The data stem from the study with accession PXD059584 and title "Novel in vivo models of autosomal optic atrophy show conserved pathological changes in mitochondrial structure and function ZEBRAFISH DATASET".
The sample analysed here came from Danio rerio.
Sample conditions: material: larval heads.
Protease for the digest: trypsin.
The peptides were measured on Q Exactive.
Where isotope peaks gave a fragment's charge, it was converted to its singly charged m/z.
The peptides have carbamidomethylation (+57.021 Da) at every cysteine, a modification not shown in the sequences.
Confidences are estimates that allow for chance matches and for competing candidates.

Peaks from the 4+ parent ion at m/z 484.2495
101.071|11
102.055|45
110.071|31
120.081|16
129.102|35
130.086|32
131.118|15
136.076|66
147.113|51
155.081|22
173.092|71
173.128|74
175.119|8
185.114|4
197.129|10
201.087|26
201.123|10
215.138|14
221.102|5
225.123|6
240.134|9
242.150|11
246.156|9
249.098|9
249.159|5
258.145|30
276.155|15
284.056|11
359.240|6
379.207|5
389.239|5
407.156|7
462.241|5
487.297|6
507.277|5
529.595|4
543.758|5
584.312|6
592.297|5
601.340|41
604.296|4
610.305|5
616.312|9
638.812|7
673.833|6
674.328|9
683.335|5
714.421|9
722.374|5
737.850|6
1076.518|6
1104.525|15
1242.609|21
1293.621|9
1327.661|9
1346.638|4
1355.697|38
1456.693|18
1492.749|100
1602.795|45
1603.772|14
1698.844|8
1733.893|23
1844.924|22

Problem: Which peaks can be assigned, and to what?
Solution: y1 147.113, y2 276.155, y3 389.239, y8++ 507.277, y10 1242.609, y11 1355.697, y12 1492.749, y14 1733.893, b2 201.087, y1-H2O 129.102, y1-NH3 130.086, y2-H2O 258.145, y13-H2O 1602.795, y13-NH3 1603.772, y15-H2O 1844.924, b10-NH3++ 604.296, b12-NH3++ 683.335, a2 173.092, internal LQ 242.150, internal LQH 379.207, immonium Q 101.071, immonium E 102.055, immonium H 110.071, immonium F 120.081, immonium Y 136.076

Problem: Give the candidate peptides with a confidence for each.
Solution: AELQHLNDRFASYIEK (99%)

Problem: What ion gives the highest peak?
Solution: Ion: y12. m/z: 1492.749. Corresponds to the last 12 residues (HLNDRFASYIEK), charge 1+.